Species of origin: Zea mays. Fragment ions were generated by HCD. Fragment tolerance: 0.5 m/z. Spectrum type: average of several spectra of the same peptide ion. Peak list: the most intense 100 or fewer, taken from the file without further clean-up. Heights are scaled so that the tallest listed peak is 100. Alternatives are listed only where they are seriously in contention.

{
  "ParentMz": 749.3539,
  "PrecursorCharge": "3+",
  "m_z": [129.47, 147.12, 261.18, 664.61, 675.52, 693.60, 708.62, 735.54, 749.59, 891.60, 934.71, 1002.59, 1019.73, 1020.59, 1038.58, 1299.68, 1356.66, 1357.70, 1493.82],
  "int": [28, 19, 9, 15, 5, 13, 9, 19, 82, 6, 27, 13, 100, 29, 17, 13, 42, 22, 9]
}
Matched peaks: 147.12 is y1, 675.52 is y6-NH3, 735.54 is b8-H2O, 934.71 is y18 2+, 1019.73 is y20 2+, 1038.58 is y10, 1299.68 is y12, 1356.66 is y13, 1357.70 is y13 13C, 1493.82 is y14
Possible identities:
1) AHGLSSSLHGFNDGSSPYSTPK, probability 90%
Modifications: none
Share of listed intensity explained: 57%
Order not fixed by the main ion series: A1-H2, G3-L4, S5-L8, F11-N12, D13-P21